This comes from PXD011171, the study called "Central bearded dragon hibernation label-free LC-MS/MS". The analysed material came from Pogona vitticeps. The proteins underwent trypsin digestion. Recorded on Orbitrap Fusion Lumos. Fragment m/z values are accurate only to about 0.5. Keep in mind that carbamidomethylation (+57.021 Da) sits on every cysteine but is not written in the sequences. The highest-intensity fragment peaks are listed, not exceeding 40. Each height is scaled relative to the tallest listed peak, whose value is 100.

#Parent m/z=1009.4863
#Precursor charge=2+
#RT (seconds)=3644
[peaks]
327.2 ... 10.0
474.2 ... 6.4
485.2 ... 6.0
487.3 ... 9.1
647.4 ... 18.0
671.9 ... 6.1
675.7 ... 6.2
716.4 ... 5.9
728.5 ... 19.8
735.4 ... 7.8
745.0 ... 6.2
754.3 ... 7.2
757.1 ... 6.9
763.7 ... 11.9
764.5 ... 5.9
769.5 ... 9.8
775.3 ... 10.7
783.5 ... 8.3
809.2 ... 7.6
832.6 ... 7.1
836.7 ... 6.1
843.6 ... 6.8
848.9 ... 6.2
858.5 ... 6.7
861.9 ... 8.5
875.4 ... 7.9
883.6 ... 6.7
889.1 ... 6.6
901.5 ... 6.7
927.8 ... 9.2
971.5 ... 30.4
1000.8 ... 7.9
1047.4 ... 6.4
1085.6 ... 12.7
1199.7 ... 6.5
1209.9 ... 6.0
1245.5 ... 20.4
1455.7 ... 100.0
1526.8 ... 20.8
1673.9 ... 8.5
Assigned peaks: y4 at 487.3, y5 at 647.4, y6 at 775.3, y8 at 971.5, y9 at 1085.6, y10 at 1245.5, y12 at 1455.7, y12²⁺ at 728.5, y13 at 1526.8, y13²⁺ at 763.7, y14 at 1673.9, b10 at 1047.4, b4-H2O at 327.2, b5-H2O at 474.2, precursor-H2O²⁺ at 1000.8
Peptide matches: {"SVSAFAPICNPVQCPWGK": "99%"}
Formula: C90H136N24O25S2; Monoisotopic mass: 2016.9550 Da; Mass error: +1.5 ppm; Share of listed intensity explained: 63%; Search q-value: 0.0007